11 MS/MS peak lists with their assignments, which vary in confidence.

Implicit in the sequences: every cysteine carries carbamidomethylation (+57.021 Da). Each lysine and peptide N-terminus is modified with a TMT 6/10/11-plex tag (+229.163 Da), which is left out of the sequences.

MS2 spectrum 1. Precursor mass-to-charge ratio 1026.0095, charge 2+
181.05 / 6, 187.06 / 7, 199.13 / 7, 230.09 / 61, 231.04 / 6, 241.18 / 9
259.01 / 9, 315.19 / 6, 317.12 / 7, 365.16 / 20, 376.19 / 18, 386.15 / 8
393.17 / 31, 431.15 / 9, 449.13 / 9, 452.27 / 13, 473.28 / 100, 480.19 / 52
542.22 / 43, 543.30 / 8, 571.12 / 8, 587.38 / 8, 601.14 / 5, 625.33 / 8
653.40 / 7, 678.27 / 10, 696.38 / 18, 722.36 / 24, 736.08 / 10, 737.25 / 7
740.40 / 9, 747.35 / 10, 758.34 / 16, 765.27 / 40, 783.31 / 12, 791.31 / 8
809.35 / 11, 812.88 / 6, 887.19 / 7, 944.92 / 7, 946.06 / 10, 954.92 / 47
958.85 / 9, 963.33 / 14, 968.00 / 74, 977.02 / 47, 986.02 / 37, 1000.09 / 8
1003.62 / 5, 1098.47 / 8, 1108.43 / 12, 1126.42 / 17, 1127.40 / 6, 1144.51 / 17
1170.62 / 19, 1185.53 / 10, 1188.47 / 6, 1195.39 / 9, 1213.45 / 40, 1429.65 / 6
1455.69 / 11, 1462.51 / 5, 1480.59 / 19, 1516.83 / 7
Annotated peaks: 365.16 = a_1; 376.19 = y_1; 393.17 = b_1; 452.27 = a_2; 473.28 = y_2; 480.19 = b_2; 542.22 = y_3-H3PO4; 543.30 = y_3-H3PO4 M+1; 678.27 = b_4; 740.40 = y_5-H3PO4; 747.35 = b_5-H2O; 765.27 = b_5; 963.33 = b_7; 977.02 = precursor-H3PO4++; 1098.47 = a_8; 1108.43 = b_8-H2O; 1126.42 = b_8; 1127.40 = b_8 M+1; 1185.53 = a_9; 1188.47 = y_9-H3PO4; 1195.39 = b_9-H2O; 1213.45 = b_9; 1480.59 = b_12-H3PO4
Proposed sequence: YSPTSPTYSPTS(+79.97)PK
Probability: 90%
Alternatives: YSPTSPTYS(+79.97)PTSPK - 5%
The doubt is over which residue is modified.

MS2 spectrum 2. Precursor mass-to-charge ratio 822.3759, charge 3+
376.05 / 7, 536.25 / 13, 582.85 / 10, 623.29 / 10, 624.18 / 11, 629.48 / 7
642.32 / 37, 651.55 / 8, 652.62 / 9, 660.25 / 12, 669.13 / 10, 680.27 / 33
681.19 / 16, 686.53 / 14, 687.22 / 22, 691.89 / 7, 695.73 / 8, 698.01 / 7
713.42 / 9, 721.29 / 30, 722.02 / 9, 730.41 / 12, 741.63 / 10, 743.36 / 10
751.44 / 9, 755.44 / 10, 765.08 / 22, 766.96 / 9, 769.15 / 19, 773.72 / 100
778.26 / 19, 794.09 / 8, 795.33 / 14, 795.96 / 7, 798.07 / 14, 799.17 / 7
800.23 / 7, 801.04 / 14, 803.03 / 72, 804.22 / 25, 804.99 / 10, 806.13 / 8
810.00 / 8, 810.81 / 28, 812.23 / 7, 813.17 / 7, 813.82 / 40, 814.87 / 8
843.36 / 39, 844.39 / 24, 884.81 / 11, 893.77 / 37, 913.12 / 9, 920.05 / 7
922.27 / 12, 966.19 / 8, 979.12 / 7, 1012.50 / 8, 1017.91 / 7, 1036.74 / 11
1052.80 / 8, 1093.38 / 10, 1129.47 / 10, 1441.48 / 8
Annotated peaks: 376.05 = y_1; 536.25 = y_2; 582.85 = y_8++; 623.29 = y_3; 642.32 = b_10-H2O++; 651.55 = b_10++; 669.13 = y_10++; 680.27 = y_4; 681.19 = y_4 M+1; 687.22 = b_11++; 721.29 = b_12-H2O++; 730.41 = b_12++; 743.36 = b_4; 803.03 = b_13-H2O++; 843.36 = y_5; 893.77 = b_14++; 913.12 = b_15-H2O++; 922.27 = b_15++; 1093.38 = y_7; 1129.47 = b_8; 1441.48 = b_12-H2O
Proposed sequence: SS(+79.97)CVSLGETAASYYGSCK
Probability: 50%
Alternatives: SSCVS(+79.97)LGETAASYYGSCK - 20%; S(+79.97)SCVSLGETAASYYGSCK - 20%
The doubt is over which residue is modified.

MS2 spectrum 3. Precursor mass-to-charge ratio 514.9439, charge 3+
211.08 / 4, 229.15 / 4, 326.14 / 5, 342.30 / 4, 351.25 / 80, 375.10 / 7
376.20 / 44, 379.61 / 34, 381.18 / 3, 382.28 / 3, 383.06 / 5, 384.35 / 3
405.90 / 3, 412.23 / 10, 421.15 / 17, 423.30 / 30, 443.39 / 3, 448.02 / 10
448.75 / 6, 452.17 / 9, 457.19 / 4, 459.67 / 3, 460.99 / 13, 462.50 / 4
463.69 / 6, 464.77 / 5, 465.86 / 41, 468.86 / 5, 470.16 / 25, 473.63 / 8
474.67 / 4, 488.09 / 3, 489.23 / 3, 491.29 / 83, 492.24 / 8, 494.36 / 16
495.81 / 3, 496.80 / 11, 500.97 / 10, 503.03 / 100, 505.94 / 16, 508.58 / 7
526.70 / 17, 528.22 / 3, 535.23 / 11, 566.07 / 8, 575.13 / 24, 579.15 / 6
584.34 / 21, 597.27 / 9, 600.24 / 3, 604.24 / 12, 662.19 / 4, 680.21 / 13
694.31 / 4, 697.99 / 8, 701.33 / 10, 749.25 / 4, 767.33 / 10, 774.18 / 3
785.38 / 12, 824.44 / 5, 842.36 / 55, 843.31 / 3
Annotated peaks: 351.25 = y_4++; 376.20 = y_1; 379.61 = y_5++; 412.23 = b_2-H3PO4; 421.15 = b_7-H3PO4++; 423.30 = y_6++; 470.16 = b_7++; 491.29 = y_2; 526.70 = b_8++; 535.23 = b_9-H3PO4++; 584.34 = b_9++; 597.27 = b_3; 600.24 = b_4-H3PO4; 604.24 = y_3; 680.21 = b_4-H2O; 701.33 = y_4; 767.33 = b_5-H2O; 785.38 = b_5; 842.36 = b_6; 843.31 = b_6 M+1
Proposed sequence: S(+79.97)ISTSGPLDK
Probability: 75%
Alternatives: SIS(+79.97)TSGPLDK - 20%
The doubt is over which residue is modified.

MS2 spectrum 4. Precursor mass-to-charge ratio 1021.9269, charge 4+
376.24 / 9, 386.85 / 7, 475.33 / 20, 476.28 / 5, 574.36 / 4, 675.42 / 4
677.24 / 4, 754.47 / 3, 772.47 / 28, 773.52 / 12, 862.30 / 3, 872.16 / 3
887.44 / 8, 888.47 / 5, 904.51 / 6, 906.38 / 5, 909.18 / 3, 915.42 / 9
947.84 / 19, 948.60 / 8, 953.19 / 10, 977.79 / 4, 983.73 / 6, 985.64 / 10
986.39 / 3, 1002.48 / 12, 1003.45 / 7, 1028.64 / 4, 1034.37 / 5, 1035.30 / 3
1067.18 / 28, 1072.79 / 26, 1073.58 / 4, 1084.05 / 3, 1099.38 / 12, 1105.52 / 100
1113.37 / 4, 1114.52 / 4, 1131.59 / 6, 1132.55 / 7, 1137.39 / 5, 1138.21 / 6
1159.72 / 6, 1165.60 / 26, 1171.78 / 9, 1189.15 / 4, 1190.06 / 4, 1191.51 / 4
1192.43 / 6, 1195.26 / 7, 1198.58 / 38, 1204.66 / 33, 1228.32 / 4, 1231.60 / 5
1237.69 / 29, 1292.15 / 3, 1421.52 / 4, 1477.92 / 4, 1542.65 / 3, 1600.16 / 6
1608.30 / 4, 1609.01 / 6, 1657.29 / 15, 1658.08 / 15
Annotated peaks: 376.24 = y_1; 386.85 = y_5++; 475.33 = y_2; 476.28 = y_2 M+1; 574.36 = y_3; 675.42 = y_4; 754.47 = y_5-H2O; 772.47 = y_5; 773.52 = y_5 M+1; 887.44 = y_6; 888.47 = y_6 M+1; 947.84 = b_21+++; 953.19 = y_22+++; 985.64 = b_22+++ or y_7-NH3; 1002.48 = y_7; 1003.45 = y_7 M+1; 1099.38 = b_7; 1105.52 = b_25+++; 1131.59 = y_8; 1171.78 = y_27+++ or b_28-H3PO4+++; 1228.32 = b_8; 1292.15 = b_19++; 1608.30 = b_25-H3PO4++; 1657.29 = b_25++
Proposed sequence: VDEEDS(+79.97)DEESHHDEM(+15.99)SEQEEELEDDPTVVK
Probability: 55%
Alternatives: VDEEDSDEES(+79.97)HHDEM(+15.99)SEQEEELEDDPTVVK - 20%; VDEEDSDEESHHDEM(+15.99)S(+79.97)EQEEELEDDPTVVK - 20%
The doubt is over which residue is modified.

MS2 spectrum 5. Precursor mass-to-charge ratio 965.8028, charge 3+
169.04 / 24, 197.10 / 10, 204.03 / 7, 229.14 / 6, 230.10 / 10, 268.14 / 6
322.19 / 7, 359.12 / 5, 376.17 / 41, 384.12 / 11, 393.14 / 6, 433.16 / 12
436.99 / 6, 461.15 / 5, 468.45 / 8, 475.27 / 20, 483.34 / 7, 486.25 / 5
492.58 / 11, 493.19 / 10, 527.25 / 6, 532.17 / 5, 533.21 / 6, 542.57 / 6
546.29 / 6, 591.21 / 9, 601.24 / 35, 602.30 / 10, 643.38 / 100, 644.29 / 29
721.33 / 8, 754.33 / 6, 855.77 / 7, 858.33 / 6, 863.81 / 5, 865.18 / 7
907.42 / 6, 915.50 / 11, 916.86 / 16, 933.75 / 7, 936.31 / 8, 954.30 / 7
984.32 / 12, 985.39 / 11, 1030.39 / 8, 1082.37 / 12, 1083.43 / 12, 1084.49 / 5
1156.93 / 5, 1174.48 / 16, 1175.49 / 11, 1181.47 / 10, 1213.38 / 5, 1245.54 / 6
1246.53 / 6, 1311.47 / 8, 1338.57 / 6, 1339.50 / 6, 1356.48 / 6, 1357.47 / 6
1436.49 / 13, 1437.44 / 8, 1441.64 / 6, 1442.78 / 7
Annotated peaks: 322.19 = y_4++; 359.12 = y_1-NH3; 376.17 = y_1; 433.16 = a_2; 461.15 = b_2; 475.27 = y_2; 532.17 = b_3; 546.29 = y_3; 591.21 = b_9++; 601.24 = b_4-H3PO4; 602.30 = b_4-H3PO4 M+1; 643.38 = y_4; 644.29 = y_4 M+1; 721.33 = y_13++; 754.33 = y_5-NH3; 907.42 = y_17++; 915.50 = y_7; 936.31 = b_7-H2O; 954.30 = b_7; 984.32 = b_8-H3PO4; 1030.39 = y_8; 1082.37 = b_8; 1174.48 = y_10; 1181.47 = b_9; 1245.54 = y_11; 1339.50 = a_11; 1356.48 = b_12-H3PO4; 1357.47 = b_12-H3PO4 M+1; 1436.49 = b_12-H2O; 1437.44 = b_12-H2O M+1; 1441.64 = y_13; 1442.78 = y_13 M+1
Proposed sequence: ACAS(+79.97)PSAQVEGSPVAGSDGSQPAVK
Probability: 95%

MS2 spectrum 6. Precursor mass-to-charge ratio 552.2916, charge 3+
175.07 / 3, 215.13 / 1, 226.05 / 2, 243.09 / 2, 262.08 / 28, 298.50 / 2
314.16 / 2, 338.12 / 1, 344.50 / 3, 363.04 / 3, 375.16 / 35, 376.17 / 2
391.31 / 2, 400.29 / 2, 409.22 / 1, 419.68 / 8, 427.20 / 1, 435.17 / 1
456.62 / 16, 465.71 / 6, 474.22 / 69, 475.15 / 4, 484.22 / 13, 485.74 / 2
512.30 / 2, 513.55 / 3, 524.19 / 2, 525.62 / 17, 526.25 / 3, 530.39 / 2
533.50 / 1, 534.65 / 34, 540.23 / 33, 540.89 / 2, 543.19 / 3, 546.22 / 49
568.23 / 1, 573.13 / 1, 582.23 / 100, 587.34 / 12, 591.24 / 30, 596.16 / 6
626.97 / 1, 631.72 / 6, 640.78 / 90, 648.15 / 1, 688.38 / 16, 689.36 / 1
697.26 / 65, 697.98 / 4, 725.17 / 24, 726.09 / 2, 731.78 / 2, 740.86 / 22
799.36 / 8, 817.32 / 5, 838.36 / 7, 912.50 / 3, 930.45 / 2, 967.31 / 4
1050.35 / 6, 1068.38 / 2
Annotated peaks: 175.07 = y_1; 262.08 = y_2; 375.16 = y_3; 376.17 = y_3 M+1; 419.68 = b_5++; 427.20 = b_2-H3PO4; 456.62 = y_8-H2O++; 465.71 = y_8++; 474.22 = y_4; 484.22 = b_6++; 525.62 = b_7-H2O++; 534.65 = b_7++; 546.22 = precursor-H2O+++; 582.23 = b_8-H2O++; 587.34 = y_5; 591.24 = b_8++; 596.16 = b_3; 631.72 = b_9-H2O++; 640.78 = b_9++; 688.38 = y_6; 689.36 = y_6 M+1; 697.26 = b_10++; 725.17 = b_4; 726.09 = b_4 M+1; 731.78 = b_11-H2O++; 740.86 = b_11++; 799.36 = y_7-H2O; 817.32 = y_7; 838.36 = b_5; 912.50 = y_8-H2O; 930.45 = y_8; 967.31 = b_6; 1050.35 = b_7-H2O; 1068.38 = b_7
Proposed sequence: S(+79.97)QAELETLVLSR
Probability: 99%

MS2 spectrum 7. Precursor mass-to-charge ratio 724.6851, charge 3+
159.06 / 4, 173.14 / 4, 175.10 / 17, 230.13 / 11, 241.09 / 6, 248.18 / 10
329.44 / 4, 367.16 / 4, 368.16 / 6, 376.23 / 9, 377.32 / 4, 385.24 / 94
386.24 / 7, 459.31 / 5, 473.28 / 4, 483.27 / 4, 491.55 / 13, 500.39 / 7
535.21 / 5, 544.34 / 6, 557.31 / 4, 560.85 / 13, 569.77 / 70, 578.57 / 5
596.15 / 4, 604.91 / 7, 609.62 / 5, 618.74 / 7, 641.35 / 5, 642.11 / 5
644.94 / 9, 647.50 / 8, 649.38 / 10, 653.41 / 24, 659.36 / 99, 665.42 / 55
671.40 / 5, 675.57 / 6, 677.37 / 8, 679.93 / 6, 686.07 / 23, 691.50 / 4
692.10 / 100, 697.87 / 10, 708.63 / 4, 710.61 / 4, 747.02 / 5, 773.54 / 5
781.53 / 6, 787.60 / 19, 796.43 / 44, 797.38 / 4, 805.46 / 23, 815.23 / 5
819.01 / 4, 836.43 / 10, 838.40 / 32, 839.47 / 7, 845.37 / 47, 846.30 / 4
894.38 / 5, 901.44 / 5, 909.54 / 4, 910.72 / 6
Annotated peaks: 175.10 = y_1; 230.13 = b_2++; 385.24 = y_3; 386.24 = y_3 M+1; 459.31 = b_2; 483.27 = y_4-NH3; 500.39 = y_4; 535.21 = b_8-H3PO4++; 544.34 = a_3; 618.74 = b_9-H3PO4++; 641.35 = b_4-H2O; 659.36 = b_4; 692.10 = precursor-H3PO4+++; 787.60 = b_5 or b_12-H3PO4++; 838.40 = y_7; 839.47 = y_7 M+1; 845.37 = b_13-H3PO4++
Proposed sequence: TQLSQGRS(+79.97)S(+79.97)PQLDPLR
Probability: 75%
Alternatives: TQLS(+79.97)QGRSS(+79.97)PQLDPLR - 15%
The doubt is over which residue is modified.

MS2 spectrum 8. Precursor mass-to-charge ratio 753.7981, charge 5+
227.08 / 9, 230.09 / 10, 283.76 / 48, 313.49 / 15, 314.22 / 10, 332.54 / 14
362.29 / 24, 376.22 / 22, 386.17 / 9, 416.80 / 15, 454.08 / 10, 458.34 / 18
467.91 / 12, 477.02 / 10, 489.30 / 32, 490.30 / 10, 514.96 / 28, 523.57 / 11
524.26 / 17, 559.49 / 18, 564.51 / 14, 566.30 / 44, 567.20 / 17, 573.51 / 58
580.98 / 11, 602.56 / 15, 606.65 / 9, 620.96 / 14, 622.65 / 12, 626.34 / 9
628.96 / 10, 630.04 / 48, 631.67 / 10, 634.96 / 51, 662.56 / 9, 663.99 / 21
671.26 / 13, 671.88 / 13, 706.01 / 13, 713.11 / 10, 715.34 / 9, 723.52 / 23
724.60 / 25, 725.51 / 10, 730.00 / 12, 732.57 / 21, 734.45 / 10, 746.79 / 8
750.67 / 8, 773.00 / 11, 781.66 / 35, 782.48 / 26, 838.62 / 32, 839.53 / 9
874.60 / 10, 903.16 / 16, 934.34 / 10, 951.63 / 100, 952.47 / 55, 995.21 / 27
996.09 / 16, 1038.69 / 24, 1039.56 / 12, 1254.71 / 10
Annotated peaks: 283.76 = b_3-H3PO4++; 332.54 = b_3++ or b_4-H3PO4++; 362.29 = y_4++; 376.22 = y_1; 386.17 = b_1; 416.80 = b_5++; 489.30 = y_2; 490.30 = y_2 M+1; 566.30 = b_3-H3PO4; 567.20 = b_3-H3PO4 M+1; 573.51 = b_8++; 580.98 = b_9-H3PO4++; 602.56 = y_8++; 626.34 = y_3; 630.04 = b_9++; 631.67 = b_10-H3PO4++; 634.96 = y_14+++; 723.52 = y_4; 732.57 = b_12-H3PO4++; 781.66 = b_12++; 838.62 = y_12++; 903.16 = y_13++; 934.34 = y_6; 951.63 = y_14++; 995.21 = y_15++; 1038.69 = y_16++
Proposed sequence: RPT(+79.97)PATLVLTSDQSSPEIDEDRIPNPHLK
Probability: 95%

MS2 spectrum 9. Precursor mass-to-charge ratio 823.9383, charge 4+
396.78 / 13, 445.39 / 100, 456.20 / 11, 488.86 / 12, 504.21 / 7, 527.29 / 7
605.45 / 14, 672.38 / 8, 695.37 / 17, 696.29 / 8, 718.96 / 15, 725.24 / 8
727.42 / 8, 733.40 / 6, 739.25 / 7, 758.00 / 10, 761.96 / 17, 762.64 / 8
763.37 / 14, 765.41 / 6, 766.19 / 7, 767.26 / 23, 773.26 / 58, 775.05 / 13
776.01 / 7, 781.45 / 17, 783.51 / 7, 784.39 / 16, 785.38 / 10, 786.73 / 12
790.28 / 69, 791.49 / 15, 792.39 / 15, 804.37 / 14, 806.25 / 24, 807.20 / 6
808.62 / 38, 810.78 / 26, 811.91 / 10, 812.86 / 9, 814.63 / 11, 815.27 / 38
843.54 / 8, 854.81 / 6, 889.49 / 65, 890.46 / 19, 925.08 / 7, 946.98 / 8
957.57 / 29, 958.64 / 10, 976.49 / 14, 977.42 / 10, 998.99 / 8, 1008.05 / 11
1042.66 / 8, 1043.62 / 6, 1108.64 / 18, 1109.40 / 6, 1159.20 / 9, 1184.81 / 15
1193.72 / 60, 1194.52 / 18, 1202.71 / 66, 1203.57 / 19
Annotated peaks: no ion series assigned
Proposed sequence: unidentified

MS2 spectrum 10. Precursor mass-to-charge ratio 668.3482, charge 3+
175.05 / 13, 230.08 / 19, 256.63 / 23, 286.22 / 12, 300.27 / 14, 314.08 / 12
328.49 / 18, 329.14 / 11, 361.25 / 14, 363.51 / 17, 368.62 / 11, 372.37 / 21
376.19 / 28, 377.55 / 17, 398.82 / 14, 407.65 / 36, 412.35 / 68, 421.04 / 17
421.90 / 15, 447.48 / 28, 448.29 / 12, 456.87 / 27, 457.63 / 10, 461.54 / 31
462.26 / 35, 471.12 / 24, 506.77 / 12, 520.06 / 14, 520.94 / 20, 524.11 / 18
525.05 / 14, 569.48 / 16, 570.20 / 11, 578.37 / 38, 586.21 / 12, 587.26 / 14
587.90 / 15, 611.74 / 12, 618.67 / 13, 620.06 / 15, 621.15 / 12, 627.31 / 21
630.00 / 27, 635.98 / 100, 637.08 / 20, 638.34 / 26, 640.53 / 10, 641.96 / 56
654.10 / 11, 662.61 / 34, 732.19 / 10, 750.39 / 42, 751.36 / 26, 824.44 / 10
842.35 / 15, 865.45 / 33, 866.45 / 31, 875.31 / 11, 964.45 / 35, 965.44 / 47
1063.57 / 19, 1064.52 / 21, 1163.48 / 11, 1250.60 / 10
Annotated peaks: 175.05 = y_1; 256.63 = b_3-H3PO4++; 300.27 = b_4-H3PO4++; 361.25 = y_2; 372.37 = b_6-H3PO4++; 377.55 = b_5++; 471.12 = b_7++ or b_8-H3PO4++; 524.11 = y_3; 570.20 = b_9++; 578.37 = b_10-H3PO4++; 627.31 = b_10++; 635.98 = precursor-H3PO4+++; 654.10 = y_11++; 662.61 = precursor-H2O+++; 750.39 = y_5; 751.36 = y_5 M+1; 842.35 = b_7-H3PO4; 865.45 = y_6; 964.45 = y_7; 1063.57 = y_8
Proposed sequence: RGS(+79.97)SGSVVVDLLYWR
Probability: 80%
Alternatives: RGSS(+79.97)GSVVVDLLYWR - 15%
The doubt is over which residue is modified.

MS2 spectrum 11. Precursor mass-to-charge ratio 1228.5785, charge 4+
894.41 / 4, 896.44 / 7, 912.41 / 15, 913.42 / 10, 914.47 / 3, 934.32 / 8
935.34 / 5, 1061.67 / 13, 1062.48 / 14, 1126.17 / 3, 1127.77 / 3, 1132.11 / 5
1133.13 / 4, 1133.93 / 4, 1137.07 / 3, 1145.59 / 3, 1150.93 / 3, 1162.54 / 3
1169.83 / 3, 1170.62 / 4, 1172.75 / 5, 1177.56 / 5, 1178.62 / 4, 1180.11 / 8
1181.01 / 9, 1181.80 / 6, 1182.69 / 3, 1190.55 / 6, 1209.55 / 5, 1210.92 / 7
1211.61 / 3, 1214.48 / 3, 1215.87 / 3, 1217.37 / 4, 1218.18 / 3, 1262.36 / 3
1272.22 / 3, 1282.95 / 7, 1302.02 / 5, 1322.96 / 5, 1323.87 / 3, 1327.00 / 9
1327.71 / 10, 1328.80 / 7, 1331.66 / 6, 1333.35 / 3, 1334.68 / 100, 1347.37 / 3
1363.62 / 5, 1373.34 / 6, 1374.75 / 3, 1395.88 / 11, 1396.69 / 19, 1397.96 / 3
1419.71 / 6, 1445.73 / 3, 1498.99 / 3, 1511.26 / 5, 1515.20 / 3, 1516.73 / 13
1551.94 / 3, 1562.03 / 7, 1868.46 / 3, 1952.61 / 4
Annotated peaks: no ion series assigned
Proposed sequence: not identified

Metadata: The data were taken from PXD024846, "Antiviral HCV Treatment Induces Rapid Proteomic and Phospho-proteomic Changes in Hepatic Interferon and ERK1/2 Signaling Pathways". Species: Homo sapiens. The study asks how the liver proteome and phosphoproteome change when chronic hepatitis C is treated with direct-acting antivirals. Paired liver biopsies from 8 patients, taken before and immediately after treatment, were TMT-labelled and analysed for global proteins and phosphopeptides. Mass spectrometer: Orbitrap Fusion. MS2 resolution: low (0.5 m/z tolerance).